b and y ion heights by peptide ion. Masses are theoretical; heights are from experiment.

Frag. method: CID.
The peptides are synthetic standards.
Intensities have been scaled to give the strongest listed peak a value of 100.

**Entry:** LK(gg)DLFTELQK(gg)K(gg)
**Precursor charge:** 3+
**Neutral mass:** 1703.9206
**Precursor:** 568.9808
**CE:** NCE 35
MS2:
- (261.156,47%) "y1"
- (292.674,2%) "b4^2"
- (316.180,6%) "y3^2"
- (356.229,7%) "b2"
- (366.208,2%) "b5^2"
- (372.722,23%) "y4^2"
- (416.732,9%) "b6^2"
- (437.243,5%) "y5^2"
- (471.256,16%) "b3"
- (481.253,27%) "b7^2"
- (487.767,15%) "y6^2"
- (503.294,100%) "y2"
- (537.795,37%) "b8^2"
- (561.301,4%) "y7^2"
- (584.340,11%) "b4"
- (601.824,9%) "b9^2"
- (617.843,5%) "y8^2"
- (631.352,44%) "y3"
- (675.357,4%) "y9^2"
- (722.893,62%) "b10^2"
- (731.409,36%) "b5"
- (744.436,34%) "y4"
- (796.426,28%) "y10^2"
- (832.456,21%) "b6"
- (873.479,10%) "y5"
- (961.499,53%) "b7"
- (974.527,4%) "y6"
- (1074.583,7%) "b8"
- (1202.642,2%) "b9"

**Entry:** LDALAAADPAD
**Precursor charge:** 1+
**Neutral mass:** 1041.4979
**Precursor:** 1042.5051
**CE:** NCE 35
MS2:
- (302.135,2%) "y3"
- (413.239,2%) "b4"
- (417.162,2%) "y4"
- (484.277,6%) "b5"
- (555.314,13%) "b6"
- (559.236,3%) "y6"
- (626.351,25%) "b7"
- (630.273,10%) "y7"
- (741.378,100%) "b8"
- (743.357,2%) "y8"
- (814.394,4%) "y9"
- (838.430,8%) "b9"
- (909.468,46%) "b10"
- (929.421,3%) "y10"

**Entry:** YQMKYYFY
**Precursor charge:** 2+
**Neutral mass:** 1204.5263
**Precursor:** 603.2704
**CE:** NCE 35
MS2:
- (182.081,19%) "y1"
- (276.136,1%) "b4^2"
- (292.129,47%) "b2"
- (329.150,32%) "y2"
- (423.170,9%) "b3"
- (439.199,3%) "b6^2"
- (492.213,3%) "y3"
- (512.733,40%) "b7^2"
- (521.739,6%) "y7^2"
- (551.265,5%) "b4"
- (655.276,4%) "y4"
- (714.328,8%) "b5"
- (783.371,18%) "y5"
- (877.391,43%) "b6"
- (914.412,100%) "y6"
- (1024.460,86%) "b7"
- (1042.470,3%) "y7"

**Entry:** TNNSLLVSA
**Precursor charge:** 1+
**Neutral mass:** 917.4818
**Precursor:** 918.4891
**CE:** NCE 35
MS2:
- (502.324,4%) "y5"
- (530.257,12%) "b5"
- (589.356,4%) "y6"
- (643.341,33%) "b6"
- (703.398,6%) "y7"
- (742.409,100%) "b7"
- (817.441,2%) "y8"
- (829.441,45%) "b8"

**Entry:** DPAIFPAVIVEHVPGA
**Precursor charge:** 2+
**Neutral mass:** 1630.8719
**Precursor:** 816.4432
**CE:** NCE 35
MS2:
- (244.129,11%) "y3"
- (284.124,28%) "b3"
- (343.198,2%) "y4"
- (397.208,33%) "b4"
- (480.257,3%) "y5"
- (544.277,54%) "b5"
- (544.809,10%) "y11^2"
- (609.299,4%) "y6"
- (618.343,8%) "y12^2"
- (641.329,3%) "b6"
- (645.348,3%) "b12^2"
- (694.882,14%) "b13^2"
- (708.367,12%) "y7"
- (710.403,1%) "y14^2"
- (712.366,4%) "b7"
- (743.409,7%) "b14^2"
- (758.930,5%) "y15^2"
- (771.919,13%) "b15^2"
- (920.520,3%) "y9"
- (924.519,12%) "b9"
- (991.557,4%) "y10"
- (1023.587,4%) "b10"
- (1088.610,100%) "y11"
- (1152.630,4%) "b11"
- (1235.678,96%) "y12"
- (1289.689,3%) "b12"
- (1348.762,6%) "y13"
- (1388.757,51%) "b13"

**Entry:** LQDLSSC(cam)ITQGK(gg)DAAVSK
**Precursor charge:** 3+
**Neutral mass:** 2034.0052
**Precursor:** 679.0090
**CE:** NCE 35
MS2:
- (234.145,3%) "y2"
- (242.150,10%) "b2"
- (333.213,2%) "y3"
- (357.177,10%) "b3"
- (404.250,2%) "y4"
- (445.241,4%) "y8^2"
- (470.261,7%) "b4"
- (475.287,3%) "y5"
- (557.293,3%) "b5"
- (559.794,9%) "y10^2"
- (590.314,5%) "y6"
- (616.336,4%) "y11^2"
- (644.325,2%) "b6"
- (696.351,4%) "y12^2"
- (739.867,11%) "y13^2"
- (780.870,2%) "b13^2"
- (783.383,42%) "y14^2"
- (804.356,2%) "b7"
- (816.388,2%) "b14^2"
- (832.452,2%) "y7"
- (839.925,25%) "y15^2"
- (851.907,1%) "b15^2"
- (889.474,11%) "y8"
- (897.439,100%) "y16^2"
- (901.441,2%) "b16^2"
- (917.440,5%) "b8"
- (944.957,2%) "b17^2"
- (961.468,6%) "y17^2"
- (1017.532,2%) "y9"
- (1018.487,2%) "b9"
- (1118.580,2%) "y10"
- (1560.732,1%) "b13"